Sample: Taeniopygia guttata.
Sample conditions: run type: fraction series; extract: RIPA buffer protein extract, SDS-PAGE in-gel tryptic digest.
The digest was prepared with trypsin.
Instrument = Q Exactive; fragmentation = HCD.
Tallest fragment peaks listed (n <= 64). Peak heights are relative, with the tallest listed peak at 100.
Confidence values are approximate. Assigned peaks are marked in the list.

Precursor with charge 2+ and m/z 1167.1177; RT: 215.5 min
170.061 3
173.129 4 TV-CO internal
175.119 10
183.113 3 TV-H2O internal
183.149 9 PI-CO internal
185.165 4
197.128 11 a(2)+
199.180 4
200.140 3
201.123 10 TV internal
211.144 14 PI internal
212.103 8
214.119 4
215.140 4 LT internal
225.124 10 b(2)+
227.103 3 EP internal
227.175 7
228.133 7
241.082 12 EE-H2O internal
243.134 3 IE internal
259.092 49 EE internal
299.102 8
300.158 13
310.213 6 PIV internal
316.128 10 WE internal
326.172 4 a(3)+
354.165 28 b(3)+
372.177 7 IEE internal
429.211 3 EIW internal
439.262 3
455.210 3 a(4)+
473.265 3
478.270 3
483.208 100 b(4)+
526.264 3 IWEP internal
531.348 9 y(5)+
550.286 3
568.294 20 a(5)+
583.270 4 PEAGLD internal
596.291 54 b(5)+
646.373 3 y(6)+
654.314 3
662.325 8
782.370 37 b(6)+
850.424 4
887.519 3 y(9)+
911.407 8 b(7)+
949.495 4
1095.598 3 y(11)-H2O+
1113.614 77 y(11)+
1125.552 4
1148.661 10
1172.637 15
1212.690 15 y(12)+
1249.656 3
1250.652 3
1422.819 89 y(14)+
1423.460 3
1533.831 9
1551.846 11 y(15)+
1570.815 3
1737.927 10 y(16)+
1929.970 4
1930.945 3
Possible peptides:
* (pyro)-QIEEIWEPIVPEAGLDALTVK: almost certain, 99%
Mods: cyclisation to pyroglutamate on the N-terminus
Matched intensity: 80%
Bonds covered: 11 of 20
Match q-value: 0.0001
Protein: Dynactin subunit 3 (RPP25L, H0YU30)
Protein positions: 121-141